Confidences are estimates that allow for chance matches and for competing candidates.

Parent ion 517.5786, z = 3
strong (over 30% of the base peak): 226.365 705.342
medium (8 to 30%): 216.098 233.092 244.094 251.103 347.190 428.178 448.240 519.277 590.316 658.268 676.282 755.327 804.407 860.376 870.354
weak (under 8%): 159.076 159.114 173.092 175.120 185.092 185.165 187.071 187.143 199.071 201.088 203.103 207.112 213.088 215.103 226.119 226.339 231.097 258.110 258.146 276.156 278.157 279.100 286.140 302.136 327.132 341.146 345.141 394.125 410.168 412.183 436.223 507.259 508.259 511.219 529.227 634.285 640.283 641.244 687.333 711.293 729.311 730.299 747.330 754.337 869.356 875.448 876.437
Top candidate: (cam)-GETTTEAVDAATAEK
Assignment confidence: weak, 40%
Other possibilities: GE(cam)TTTEAVDAATAEK (very weak, 25%); none of these (very weak, 35%)
The peaks do not settle the modification site.
Observed mass: 1549.714 Da
Peak assignments for the leading candidate: 216.098 (a2); 244.094 (b2); 258.110 (int(DAA)); 258.146 (y2-H2O); 276.156 (y2); 286.140 (int(AVD)); 302.136 (int(TEA)); 327.132 (b3-H2O); 345.141 (b3); 347.190 (y3); 428.178 (b4-H2O); 448.240 (y4); 519.277 (y5); 529.227 (b5-H2O); 590.316 (y6); 658.268 (b6-H2O); 676.282 (b6); 687.333 (y7-H2O); 705.342 (y7); 729.311 (b7-H2O); 804.407 (y8); 875.448 (y9)

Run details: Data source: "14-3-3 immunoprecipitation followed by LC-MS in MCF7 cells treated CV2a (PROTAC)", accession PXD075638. Sample species: Homo sapiens. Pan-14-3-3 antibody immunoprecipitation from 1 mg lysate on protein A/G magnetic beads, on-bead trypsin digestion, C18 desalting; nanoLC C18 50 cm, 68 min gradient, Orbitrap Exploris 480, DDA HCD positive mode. Conditions of this sample: strain: MCF7; material: cells; extract: pan-14-3-3 immunoprecipitation. The peptides come from proteins digested with trypsin. Fragmentation: HCD; instrument: Orbitrap Exploris 480.